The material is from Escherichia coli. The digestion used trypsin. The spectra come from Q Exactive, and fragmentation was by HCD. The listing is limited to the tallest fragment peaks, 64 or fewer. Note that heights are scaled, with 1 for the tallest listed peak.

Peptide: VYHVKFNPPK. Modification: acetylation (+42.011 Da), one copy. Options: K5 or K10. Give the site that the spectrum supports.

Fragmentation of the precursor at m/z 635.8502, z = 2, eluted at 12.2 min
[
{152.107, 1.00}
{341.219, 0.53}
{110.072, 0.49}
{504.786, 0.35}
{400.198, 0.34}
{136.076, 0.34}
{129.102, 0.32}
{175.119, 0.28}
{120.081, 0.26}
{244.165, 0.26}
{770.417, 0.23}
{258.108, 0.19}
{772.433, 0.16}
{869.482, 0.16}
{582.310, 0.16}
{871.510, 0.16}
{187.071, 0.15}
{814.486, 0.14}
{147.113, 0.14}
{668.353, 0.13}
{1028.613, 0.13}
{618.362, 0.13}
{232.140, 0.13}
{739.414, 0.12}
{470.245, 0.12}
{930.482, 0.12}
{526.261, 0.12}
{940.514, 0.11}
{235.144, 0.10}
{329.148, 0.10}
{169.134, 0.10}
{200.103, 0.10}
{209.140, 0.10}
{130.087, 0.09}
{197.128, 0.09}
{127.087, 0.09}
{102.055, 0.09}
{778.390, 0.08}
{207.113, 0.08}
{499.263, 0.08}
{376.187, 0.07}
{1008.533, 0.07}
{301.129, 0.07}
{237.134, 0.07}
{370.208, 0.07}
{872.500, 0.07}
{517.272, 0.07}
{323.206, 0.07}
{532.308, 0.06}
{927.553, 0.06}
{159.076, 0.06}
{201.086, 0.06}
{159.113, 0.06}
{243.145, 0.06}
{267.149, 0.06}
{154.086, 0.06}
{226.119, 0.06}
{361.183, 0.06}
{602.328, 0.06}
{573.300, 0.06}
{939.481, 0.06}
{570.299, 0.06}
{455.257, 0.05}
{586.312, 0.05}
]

The location is K5: VYHVK[Acetyl]FNPPK. Checked against y1+ at 147.113, y2+ at 244.165 and y3+ at 341.219: K5 fits, no fit for K10.

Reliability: fairly confident
Fragment matches: 110.072 is imm H; 120.081 is imm F; 129.102 is y1-H2O+; 130.087 is y1-NH3+; 136.076 is imm Y; 147.113 is y1+; 235.144 is a2+; 244.165 is y2+; 323.206 is y3-H2O+; 341.219 is y3+; 400.198 is b3+; 455.257 is y4+; 499.263 is b4+; 504.786 is y8++; 586.312 is y9++; 602.328 is y5+; 772.433 is y6+; 871.510 is y7+; 930.482 is b7+